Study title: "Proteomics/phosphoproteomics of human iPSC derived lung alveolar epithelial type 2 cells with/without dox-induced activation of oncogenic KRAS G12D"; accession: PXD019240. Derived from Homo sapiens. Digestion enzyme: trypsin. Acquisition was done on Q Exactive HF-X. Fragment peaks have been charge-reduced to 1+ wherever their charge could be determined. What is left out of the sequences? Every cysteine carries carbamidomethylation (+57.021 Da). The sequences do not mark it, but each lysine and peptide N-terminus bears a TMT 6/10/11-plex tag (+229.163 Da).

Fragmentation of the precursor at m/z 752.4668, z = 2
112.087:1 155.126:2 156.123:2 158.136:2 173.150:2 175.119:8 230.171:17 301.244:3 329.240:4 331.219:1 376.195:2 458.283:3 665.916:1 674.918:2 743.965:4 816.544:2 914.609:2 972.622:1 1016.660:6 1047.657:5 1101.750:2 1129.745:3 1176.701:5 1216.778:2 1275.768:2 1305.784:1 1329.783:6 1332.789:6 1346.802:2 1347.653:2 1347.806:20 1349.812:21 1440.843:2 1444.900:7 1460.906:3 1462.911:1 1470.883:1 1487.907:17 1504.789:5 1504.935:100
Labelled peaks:
- 175.119: y1
- 376.195: y3
- 329.240: b1
- 458.283: b2
- 914.609: b4
- 301.244: a1
- 112.087: immonium R-NH3
- 230.171: tag ion
Ranking:
  VEKVTISNR 0.90
Modified residues: only the fixed ones
Molecular formula: C60[13C]8H120N16[15N]2O19
Theoretical neutral mass: 1502.9186 Da
Explained intensity: 14%
Bonds covered: 5 of 8
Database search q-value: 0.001
Order taken from the database: K3-V4, T5-I6, S7-N8